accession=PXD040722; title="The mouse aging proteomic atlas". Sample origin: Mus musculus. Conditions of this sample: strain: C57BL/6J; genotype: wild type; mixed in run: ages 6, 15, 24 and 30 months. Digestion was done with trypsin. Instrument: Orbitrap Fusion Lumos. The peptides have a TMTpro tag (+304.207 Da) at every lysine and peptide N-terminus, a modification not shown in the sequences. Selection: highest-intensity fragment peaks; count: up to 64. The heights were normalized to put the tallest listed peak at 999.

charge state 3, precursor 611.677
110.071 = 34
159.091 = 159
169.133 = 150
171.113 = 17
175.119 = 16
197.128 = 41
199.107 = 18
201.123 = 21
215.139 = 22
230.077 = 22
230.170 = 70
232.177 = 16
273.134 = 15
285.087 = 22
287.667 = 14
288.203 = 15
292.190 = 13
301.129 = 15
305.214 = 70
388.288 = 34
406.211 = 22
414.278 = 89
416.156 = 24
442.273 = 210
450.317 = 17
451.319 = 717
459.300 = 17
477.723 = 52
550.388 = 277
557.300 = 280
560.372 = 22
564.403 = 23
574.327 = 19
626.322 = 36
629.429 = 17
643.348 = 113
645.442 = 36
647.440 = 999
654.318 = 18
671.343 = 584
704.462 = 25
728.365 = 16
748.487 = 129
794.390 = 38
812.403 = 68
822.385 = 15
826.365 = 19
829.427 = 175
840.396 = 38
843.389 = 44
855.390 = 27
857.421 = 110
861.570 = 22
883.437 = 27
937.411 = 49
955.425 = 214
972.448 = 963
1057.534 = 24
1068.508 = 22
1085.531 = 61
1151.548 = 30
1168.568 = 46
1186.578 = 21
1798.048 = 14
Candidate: HDNWDLTPVK (prob. 99%)
Molecular formula: C71[13C]14H131N17[15N]4O23
Backbone bonds with an ion: 9 of 9
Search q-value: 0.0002
Protein match: Serum paraoxonase/lactonase 3 (Pon3, Q62087)
Position in protein: 250-259
Protein's organism: Mus musculus
Matched peaks: y1 451.319 | y2 550.388 | y3 647.440 | y4 748.487 | y5 861.570 | b1 442.273 | b2 557.300 | b3 671.343 | b4 857.421 | b5 972.448 | b6 1085.531 | b7 1186.578 | y3-H2O 629.429 | b3-NH3 654.318 | b4-NH3 840.396 | b5-NH3 955.425 | b5-H2O(2+) 477.723 | b6-NH3 1068.508 | b7-H2O 1168.568 | a1 414.278 | a3 643.348 | a4 829.427 | a6 1057.534 | int(PV-CO) 169.133 | int(TP-CO) 171.113 | int(PV) 197.128 | int(TP) 199.107 | int(LT) 215.139 | int(DN) 230.077 | int(NW-CO) 273.134 | int(NW) 301.129 | int(DNW) 416.156 | imm. H 110.071 | imm. W 159.091 | intact tag 305.214